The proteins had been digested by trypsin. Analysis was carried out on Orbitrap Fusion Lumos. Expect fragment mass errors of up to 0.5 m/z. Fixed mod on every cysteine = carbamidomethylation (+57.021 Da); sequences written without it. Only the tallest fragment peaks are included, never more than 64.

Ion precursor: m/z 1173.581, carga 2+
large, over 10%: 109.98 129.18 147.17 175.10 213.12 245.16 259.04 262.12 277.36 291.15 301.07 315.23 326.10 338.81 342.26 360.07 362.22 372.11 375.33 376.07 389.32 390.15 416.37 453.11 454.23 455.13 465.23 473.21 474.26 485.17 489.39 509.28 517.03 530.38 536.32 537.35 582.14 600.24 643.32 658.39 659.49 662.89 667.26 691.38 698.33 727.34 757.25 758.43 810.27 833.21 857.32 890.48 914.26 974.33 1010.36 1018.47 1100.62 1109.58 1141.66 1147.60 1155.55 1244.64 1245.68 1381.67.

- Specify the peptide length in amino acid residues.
  Peptide length = 19 residues.

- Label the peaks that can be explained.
  y1+ +R at 175.10 | y3+ +TI at 389.32 | y6+ +PQL at 727.34 | y7+ +Y at 890.48 | y8+ +K at 1018.47 | y9+ +E at 1147.60 | y10+ +P at 1244.64 | y11+ +H at 1381.67 | y11++ at 691.38 | b3+ +EM(+15.99)L at 390.15 | b13++ at 810.27 | b2-H2O+ at 259.04 | b3-H2O+ at 372.11 | b4-H2O+ at 485.17 | b5-H2O+ at 600.24 | a3+ at 362.22 | immonium H at 109.98 | y10+ iso1 at 1245.68

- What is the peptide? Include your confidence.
  EM(+15.99)LLDAM(+15.99)EHPEKYPQLTIR - very high, 99%

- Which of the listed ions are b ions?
  b3 and b13.

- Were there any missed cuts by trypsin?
  1, located after K12.

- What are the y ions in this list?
  y1, y3, y6, y7, y8, y9, y10 and y11.

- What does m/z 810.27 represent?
  The signal at m/z 810.27 corresponds to b13++, namely the first 13 residues (EMLLDAMEHPEKY), charge 2+.